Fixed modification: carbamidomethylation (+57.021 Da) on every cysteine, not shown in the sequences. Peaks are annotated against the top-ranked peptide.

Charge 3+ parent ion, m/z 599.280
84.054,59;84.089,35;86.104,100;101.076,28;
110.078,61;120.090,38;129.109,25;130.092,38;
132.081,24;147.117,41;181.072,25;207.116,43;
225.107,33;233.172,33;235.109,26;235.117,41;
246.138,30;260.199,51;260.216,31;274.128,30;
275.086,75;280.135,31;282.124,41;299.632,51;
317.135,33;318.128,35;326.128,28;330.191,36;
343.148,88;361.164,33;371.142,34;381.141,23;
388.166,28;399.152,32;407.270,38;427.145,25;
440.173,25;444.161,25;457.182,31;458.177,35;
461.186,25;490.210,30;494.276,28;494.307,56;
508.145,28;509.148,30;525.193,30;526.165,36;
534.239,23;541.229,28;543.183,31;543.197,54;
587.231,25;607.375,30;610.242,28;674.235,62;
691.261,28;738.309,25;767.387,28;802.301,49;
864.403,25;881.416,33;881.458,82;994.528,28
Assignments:
ion	m/z
y1 +K	147.12
y2 +L	260.20
y3 +F	407.27
y4 +S	494.31
y5 +L	607.38
y6 +C	767.39
y7 +N	881.46
y8 +L	994.53
b3 +NM(+15.99)H	399.15
b5 +SG	543.20
b6 +M	674.24
b7 +Q	802.30
b8++ +L	458.18
y7-NH3	864.40
b3-H2O	381.14
b5-H2O	525.19
b5-NH3	526.17
b6-CH4SO	610.24
b7-CH4SO	738.31
a3	371.14
HSG internal	282.12
LNC internal	388.17
First choice: NM(+15.99)HSGMQLNCLSFLK
Reliability: 98%
Modified residues: oxidation on M2
Elemental formula: C75H122N22O23S3
Theoretical neutral mass: 1794.8215 Da
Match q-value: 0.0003
Protein match: Histidine--tRNA ligase (hisS, P56455)
Position in protein: 416-430
Observed mass: 1794.818 Da
Order taken from the database: N1-H3, S4-G5

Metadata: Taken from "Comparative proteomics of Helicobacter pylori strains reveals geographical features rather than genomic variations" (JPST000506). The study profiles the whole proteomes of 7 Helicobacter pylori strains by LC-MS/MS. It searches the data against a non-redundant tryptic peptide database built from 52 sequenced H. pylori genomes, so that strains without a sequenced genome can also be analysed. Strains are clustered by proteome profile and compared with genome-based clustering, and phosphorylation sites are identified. Sample conditions: organism: Helicobacter pylori. Protease used: trypsin.